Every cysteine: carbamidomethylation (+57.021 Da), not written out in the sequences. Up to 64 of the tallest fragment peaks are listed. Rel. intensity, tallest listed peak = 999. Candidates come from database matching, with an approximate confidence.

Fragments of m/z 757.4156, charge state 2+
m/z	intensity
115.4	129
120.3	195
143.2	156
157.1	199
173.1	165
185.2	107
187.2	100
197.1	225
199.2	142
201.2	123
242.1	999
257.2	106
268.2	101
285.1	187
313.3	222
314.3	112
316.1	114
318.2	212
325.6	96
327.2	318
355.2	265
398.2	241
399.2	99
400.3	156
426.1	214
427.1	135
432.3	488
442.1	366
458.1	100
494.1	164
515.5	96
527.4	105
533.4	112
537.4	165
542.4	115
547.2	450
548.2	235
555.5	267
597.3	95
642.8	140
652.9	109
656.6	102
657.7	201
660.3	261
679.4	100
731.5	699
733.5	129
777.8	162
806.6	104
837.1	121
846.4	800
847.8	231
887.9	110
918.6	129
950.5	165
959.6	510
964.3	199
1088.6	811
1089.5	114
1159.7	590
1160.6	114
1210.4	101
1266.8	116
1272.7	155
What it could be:
- AGILAELDAIDGTVR (prob. 99%)
Bonds covered: 9 of 14
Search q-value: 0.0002
Explained peaks: 432.3 y4 | 547.2 y5 | 660.3 y6 | 731.5 y7 | 846.4 y8 | 959.6 y9 | 1088.6 y10 | 1159.7 y11 | 1272.7 y12 | 242.1 b3 | 355.2 b4 | 426.1 b5 | 555.5 b6 | 157.1 y1-18 | 257.2 y2-17 | 537.4 b6-18 | 327.2 a4 | 398.2 a5 | 527.4 a6 | 1089.5 y10 M+1 | 1160.6 y11 M+1

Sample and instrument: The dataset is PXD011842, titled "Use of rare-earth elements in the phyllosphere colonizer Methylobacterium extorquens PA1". Species of origin: Methylorubrum extorquens PA1. Sample conditions: strain: PA1; material: bacterial cells. The protein sample was treated with trypsin for digestion. Fragmentation by HCD; spectra measured on Orbitrap Fusion. Fragment masses are of low resolution, good to about 0.5 m/z.